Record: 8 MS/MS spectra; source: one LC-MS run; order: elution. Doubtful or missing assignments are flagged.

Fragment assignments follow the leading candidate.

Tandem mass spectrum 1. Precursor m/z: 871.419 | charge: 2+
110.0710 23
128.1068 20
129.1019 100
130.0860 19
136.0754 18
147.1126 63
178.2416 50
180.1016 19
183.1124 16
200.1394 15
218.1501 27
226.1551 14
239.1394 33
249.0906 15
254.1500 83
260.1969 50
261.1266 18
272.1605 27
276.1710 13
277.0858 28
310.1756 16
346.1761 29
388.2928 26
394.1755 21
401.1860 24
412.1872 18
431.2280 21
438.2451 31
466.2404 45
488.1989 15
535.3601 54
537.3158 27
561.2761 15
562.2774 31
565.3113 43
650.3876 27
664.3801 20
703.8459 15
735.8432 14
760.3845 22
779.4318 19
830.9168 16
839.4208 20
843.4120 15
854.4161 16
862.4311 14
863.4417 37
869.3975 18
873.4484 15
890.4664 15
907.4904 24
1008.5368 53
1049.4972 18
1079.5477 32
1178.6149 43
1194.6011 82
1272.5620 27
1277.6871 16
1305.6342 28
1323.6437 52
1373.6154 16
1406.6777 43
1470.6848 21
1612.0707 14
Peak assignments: 147.1126 is y1 | 260.1969 is y2 | 388.2928 is y3 | 535.3601 is y4 | 650.3876 is y5 | 779.4318 is y6 | 907.4904 is y7 | 1008.5368 is y8 | 1194.6011 is y10 | 1323.6437 is y11 | 1470.6848 is y12 | 735.8432 is y12^2 | 272.1605 is b3 | 129.1019 is y1-18 | 130.0860 is y1-17 | 890.4664 is y7-17 | 1305.6342 is y11-18 | 1406.6777 is y12-64 | 703.8459 is y12-64^2 | 254.1500 is b3-18 | 401.1860 is b4-18 | 839.4208 is precursor-64^2 | 488.1989 is internal ETQE
What it could be: {"GTIM[Oxidation]EGETQEDFKLK": 0.99}
Chemical formula: C74H120N18O28S | Share of listed intensity explained: 48% | Peptide ends: one end was not made by the enzyme | Stretches of unproven order: G1-I3, G6-E7

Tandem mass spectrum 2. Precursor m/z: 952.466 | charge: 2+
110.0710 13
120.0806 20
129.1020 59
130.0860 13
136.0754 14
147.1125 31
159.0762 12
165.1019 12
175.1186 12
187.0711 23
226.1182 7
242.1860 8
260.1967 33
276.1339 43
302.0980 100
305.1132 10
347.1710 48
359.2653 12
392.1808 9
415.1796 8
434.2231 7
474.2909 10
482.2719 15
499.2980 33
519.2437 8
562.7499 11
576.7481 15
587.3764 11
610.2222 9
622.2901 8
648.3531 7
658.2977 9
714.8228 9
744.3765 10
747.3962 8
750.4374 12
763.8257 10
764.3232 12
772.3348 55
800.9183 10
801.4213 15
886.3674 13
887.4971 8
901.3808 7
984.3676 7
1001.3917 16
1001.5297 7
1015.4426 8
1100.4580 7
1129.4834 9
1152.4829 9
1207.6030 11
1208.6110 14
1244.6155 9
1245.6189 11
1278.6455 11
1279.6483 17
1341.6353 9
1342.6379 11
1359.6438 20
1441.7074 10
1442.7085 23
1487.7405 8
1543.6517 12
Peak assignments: 147.1125 is y1 | 260.1967 is y2 | 359.2653 is y3 | 474.2909 is y4 | 587.3764 is y5 | 750.4374 is y6 | 887.4971 is y7 | 1001.5297 is y8 | 1244.6155 is y10 | 1359.6438 is y11 | 1487.7405 is y12 | 744.3765 is y12^2 | 800.9183 is y13^2 | 187.0711 is b2 | 302.0980 is b3 | 415.1796 is b4 | 658.2977 is b6 | 772.3348 is b7 | 901.3808 is b8 | 1015.4426 is b9 | 1152.4829 is b10 | 576.7481 is b10^2 | 714.8228 is b12^2 | 1543.6517 is b13 | 129.1020 is y1-18 | 130.0860 is y1-17 | 242.1860 is y2-18 | 1341.6353 is y11-18 | 1342.6379 is y11-17 | 763.8257 is b13-17^2 | 159.0762 is a2 | 392.1808 is internal YLD | 110.0710 is imm H | 136.0754 is imm Y | 764.3232 is b13-17^2 13C | 801.4213 is y13^2 13C | 1245.6189 is y10 13C
What it could be: {"DADLKDNENHYLDVIK via the M+2 peak": 0.99}
Chemical formula: C82H128N22O30 | Share of listed intensity explained: 62% | Stretches of unproven order: D1-A2

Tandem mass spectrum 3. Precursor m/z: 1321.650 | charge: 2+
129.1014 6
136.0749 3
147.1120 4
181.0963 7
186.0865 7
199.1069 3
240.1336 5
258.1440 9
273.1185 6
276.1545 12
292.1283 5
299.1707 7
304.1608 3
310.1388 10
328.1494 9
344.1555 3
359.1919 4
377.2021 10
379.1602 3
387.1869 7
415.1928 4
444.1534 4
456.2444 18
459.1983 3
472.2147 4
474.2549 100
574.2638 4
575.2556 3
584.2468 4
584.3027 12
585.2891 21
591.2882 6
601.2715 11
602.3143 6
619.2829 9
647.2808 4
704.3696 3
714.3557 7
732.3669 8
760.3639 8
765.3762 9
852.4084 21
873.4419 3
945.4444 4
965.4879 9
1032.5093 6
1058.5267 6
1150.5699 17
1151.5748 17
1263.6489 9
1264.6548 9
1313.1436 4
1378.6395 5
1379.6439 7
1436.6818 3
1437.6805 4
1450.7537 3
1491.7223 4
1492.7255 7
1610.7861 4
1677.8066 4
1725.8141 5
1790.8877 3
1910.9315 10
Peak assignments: 147.1120 is y1 | 276.1545 is y2 | 377.2021 is y3 | 474.2549 is y4 | 602.3143 is y5 | 765.3762 is y6 | 852.4084 is y7 | 965.4879 is y8 | 1264.6548 is y11 | 1450.7537 is y13 | 1610.7861 is y14 | 1725.8141 is y15 | 1910.9315 is y17 | 415.1928 is b5 | 472.2147 is b6 | 619.2829 is b7 | 732.3669 is b8 | 1032.5093 is b11 | 1378.6395 is b14 | 1491.7223 is b15 | 1677.8066 is b17 | 1790.8877 is b18 | 129.1014 is y1-18 | 258.1440 is y2-18 | 359.1919 is y3-18 | 456.2444 is y4-18 | 584.3027 is y5-18 | 585.2891 is y5-17 | 601.2715 is b7-18 | 714.3557 is b8-18 | 591.2882 is a7 | 704.3696 is a8 | 181.0963 is internal PT-18 | 186.0865 is internal GQ | 199.1069 is internal PT | 273.1185 is internal SGQ | 292.1283 is internal YQ | 310.1388 is internal PTE-18 | 328.1494 is internal PTE | 344.1555 is internal ASGQ | 379.1602 is internal SYQ | 387.1869 is internal GQ[Deamidated]LS | 136.0749 is imm Y | 1379.6439 is b14 13C | 1492.7255 is b15 13C
What it could be: {"AASGQGFIGKDC[Carbamidomethyl]SVIGQ[Deamidated]LSYQPTEK": 0.55, "AASGQGFIGKDC[Carbamidomethyl]SVIGQLSYQPTEK via the M+1 peak": 0.15, "AASGQGFIGKDC[Carbamidomethyl]SVIGQISYQPTEK via the M+1 peak": 0.15}

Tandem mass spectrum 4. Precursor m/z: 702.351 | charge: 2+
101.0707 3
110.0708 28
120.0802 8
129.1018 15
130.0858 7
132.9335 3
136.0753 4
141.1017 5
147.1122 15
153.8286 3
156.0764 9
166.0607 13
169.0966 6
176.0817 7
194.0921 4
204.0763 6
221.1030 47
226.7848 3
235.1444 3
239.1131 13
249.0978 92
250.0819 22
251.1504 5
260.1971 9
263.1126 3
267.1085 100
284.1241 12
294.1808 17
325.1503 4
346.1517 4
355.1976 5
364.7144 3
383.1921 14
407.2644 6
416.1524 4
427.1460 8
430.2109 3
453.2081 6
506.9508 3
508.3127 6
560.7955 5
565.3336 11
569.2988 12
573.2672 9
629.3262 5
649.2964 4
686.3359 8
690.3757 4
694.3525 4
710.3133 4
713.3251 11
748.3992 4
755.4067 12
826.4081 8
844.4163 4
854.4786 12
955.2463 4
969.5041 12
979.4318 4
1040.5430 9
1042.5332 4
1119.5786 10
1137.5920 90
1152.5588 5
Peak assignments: 147.1122 is y1 | 294.1808 is y2 | 407.2644 is y3 | 508.3127 is y4 | 565.3336 is y5 | 755.4067 is y6 | 854.4786 is y7 | 969.5041 is y8 | 1040.5430 is y9 | 1137.5920 is y10 | 569.2988 is y10^2 | 267.1085 is b2 | 649.2964 is b6 | 325.1503 is b6^2 | 129.1018 is y1-18 | 130.0858 is y1-17 | 1119.5786 is y10-18 | 249.0978 is b2-18 | 346.1517 is b3-18 | 979.4318 is b9-18 | 239.1131 is a2 | 141.1017 is internal PA-28 | 169.0966 is internal PA | 284.1241 is internal PAD | 383.1921 is internal PADV | 573.2672 is internal PADVW[Trp->Kynurenin] | 110.0708 is imm H | 120.0802 is imm F
What it could be: {"EHPADVW[Trp->Kynurenin]GTIFK": 0.90}
Chemical formula: C65H94N16O19 | Share of listed intensity explained: 68% | Stretches of unproven order: E1-H2

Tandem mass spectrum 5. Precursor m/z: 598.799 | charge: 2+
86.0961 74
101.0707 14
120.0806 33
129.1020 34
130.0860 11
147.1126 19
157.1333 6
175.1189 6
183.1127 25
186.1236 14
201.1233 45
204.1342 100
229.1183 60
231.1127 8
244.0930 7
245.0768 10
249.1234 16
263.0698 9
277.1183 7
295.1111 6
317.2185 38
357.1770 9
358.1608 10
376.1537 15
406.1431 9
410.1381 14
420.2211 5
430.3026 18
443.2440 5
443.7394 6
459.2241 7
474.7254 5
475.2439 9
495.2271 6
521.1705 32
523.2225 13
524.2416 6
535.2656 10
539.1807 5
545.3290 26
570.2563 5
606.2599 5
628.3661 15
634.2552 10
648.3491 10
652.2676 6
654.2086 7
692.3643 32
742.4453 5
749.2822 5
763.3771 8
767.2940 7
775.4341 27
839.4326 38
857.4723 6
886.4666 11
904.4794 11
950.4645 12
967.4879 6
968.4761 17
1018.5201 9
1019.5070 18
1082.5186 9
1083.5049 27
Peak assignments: 147.1126 is y1 | 204.1342 is y2 | 317.2185 is y3 | 430.3026 is y4 | 545.3290 is y5 | 692.3643 is y6 | 839.4326 is y7 | 420.2211 is y7^2 | 968.4761 is y8 | 1083.5049 is y9 | 229.1183 is b2 | 358.1608 is b3 | 652.2676 is b5 | 767.2940 is b6 | 129.1020 is y1-18 | 130.0860 is y1-17 | 186.1236 is y2-18 | 628.3661 is y6-64 | 775.4341 is y7-64 | 904.4794 is y8-64 | 950.4645 is y8-18 | 1019.5070 is y9-64 | 634.2552 is b5-18 | 749.2822 is b6-18 | 201.1233 is a2 | 245.0768 is internal DQ[Deamidated] | 249.1234 is internal Q[Deamidated]F-28 | 263.0698 is internal M[Oxidation]D | 277.1183 is internal Q[Deamidated]F | 295.1111 is internal FM[Oxidation] | 376.1537 is internal M[Oxidation]DL | 410.1381 is internal FM[Oxidation]D | 523.2225 is internal FM[Oxidation]DL | 539.1807 is internal DQ[Deamidated]FM[Oxidation] | 86.0961 is imm L/I | 120.0806 is imm F
What it could be: {"LDQ[Deamidated]FM[Oxidation]DLIGK": 0.98}
Chemical formula: C53H85N11O18S | Share of listed intensity explained: 76% | Stretches of unproven order: none

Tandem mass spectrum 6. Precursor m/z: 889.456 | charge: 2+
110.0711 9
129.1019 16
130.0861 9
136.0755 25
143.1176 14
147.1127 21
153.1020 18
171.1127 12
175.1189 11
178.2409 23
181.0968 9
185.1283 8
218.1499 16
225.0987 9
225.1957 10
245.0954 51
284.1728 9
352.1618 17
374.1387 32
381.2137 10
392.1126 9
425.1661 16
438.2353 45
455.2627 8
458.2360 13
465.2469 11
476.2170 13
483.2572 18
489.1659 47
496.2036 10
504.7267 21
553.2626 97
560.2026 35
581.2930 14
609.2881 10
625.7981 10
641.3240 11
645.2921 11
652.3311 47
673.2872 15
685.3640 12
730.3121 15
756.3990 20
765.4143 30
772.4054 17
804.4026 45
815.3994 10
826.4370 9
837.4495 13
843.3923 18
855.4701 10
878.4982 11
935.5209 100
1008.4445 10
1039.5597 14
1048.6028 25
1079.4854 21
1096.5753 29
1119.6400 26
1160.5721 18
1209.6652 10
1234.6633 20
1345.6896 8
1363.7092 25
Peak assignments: 147.1127 is y1 | 218.1499 is y2 | 381.2137 is y3 | 438.2353 is y4 | 553.2626 is y5 | 652.3311 is y6 | 765.4143 is y7 | 878.4982 is y8 | 935.5209 is y9 | 1048.6028 is y10 | 1119.6400 is y11 | 1234.6633 is y12 | 1363.7092 is y13 | 804.4026 is y15^2 | 171.1127 is b2 | 730.3121 is b7 | 843.3923 is b8 | 129.1019 is y1-18 | 130.0861 is y1-17 | 1345.6896 is y13-18 | 772.4054 is y15-64^2 | 153.1020 is b2-18 | 143.1176 is a2 | 815.3994 is a8 | 185.1283 is internal AI | 245.0954 is internal PM[Oxidation] | 374.1387 is internal PM[Oxidation]E | 392.1126 is internal M[Oxidation]ED | 489.1659 is internal PM[Oxidation]ED | 560.2026 is internal PM[Oxidation]EDA | 673.2872 is internal PM[Oxidation]EDAI | 136.0755 is imm Y
What it could be: {"GIPM[Oxidation]EDAIGLIVN[Deamidated]GYAK": 0.90, "GIP[Oxidation]MEDAIGLIVN[Deamidated]GYAK": 0.05}
The peaks do not settle the modification site.
Chemical formula: C79H128N18O26S | Share of listed intensity explained: 67% | Stretches of unproven order: G1-I2, P3-M4

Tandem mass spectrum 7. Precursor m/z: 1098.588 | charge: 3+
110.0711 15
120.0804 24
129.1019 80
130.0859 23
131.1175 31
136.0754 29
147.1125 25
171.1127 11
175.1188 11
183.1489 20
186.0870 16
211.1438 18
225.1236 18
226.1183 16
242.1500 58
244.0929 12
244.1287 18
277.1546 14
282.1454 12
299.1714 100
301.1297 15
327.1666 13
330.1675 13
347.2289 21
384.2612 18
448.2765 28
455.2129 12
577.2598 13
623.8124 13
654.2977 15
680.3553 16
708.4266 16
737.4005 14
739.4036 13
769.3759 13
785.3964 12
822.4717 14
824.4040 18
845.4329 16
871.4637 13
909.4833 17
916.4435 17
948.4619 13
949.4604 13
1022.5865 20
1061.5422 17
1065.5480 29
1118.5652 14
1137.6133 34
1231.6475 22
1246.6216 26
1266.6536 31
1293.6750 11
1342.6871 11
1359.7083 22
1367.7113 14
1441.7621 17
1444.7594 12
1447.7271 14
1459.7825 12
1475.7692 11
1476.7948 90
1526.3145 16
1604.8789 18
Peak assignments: 147.1125 is y1 | 347.2289 is y3 | 448.2765 is y4 | 708.4266 is y6 | 822.4717 is y7 | 1022.5865 is y9 | 1137.6133 is y10 | 1266.6536 is y11 | 1476.7948 is y13 | 1604.8789 is y14 | 1526.3145 is y26^2 | 242.1500 is b2 | 299.1714 is b3 | 1246.6216 is b10 | 623.8124 is b10^2 | 1359.7083 is b11 | 680.3553 is b11^2 | 129.1019 is y1-18 | 130.0859 is y1-17 | 225.1236 is b2-17 | 282.1454 is b3-17 | 1065.5480 is b9-18 | 1342.6871 is b11-17 | 171.1127 is internal GI | 183.1489 is internal PL-28 | 186.0870 is internal QG | 211.1438 is internal PL | 244.0929 is internal N[Deamidated]Q | 244.1287 is internal DK | 277.1546 is internal IY | 301.1297 is internal HY | 330.1675 is internal ITD | 455.2129 is internal PLED | 110.0711 is imm H | 120.0804 is imm F | 136.0754 is imm Y
What it could be: {"IQGIYN[Deamidated]QKHYIITDKPLEDSLNFLTSIK via the M+1 peak": 0.70, "IQGIYNQ[Deamidated]KHYIITDKPLEDSLNFLTSIK via the M+1 peak": 0.20}
Protein: SIR2 family protein (CLI71_08195, A0A2A6EEE8) | Species: Prevotella intermedia

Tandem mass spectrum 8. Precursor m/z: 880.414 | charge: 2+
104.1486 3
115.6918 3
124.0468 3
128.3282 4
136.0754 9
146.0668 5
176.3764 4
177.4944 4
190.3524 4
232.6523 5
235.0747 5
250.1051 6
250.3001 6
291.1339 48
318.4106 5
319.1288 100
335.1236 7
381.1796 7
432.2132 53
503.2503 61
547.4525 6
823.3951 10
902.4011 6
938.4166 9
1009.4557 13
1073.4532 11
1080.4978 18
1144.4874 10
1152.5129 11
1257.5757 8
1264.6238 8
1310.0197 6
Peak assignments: 381.1796 is y3 | 1073.4532 is y10 | 1144.4874 is y11 | 1257.5757 is y12 | 319.1288 is b2 | 432.2132 is b3 | 503.2503 is b4 | 823.3951 is y8-64 | 938.4166 is y9-64 | 1009.4557 is y10-64 | 1080.4978 is y11-64 | 291.1339 is a2 | 235.0747 is internal SM[Oxidation] | 136.0754 is imm Y
What it could be: {"[Delta:H(2)C(2)]-YEIALAADSTNGFSM[Oxidation]K": 0.40}

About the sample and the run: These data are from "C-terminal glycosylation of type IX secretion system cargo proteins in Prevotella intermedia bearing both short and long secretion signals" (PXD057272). organism=Prevotella intermedia ATCC 25611 = DSM 20706. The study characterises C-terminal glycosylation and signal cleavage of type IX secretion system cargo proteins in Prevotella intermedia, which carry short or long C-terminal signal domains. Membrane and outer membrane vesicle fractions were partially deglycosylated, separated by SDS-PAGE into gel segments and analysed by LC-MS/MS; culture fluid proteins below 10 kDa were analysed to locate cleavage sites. Recorded for this sample: strain: ATCC 25611; medium: brain-heart infusion and tryptic soy broth with hemin, vitamin K and cysteine; time: 24 h growth. The digesting enzyme was trypsin. Tandem mass spectra were obtained on Orbitrap Fusion Lumos.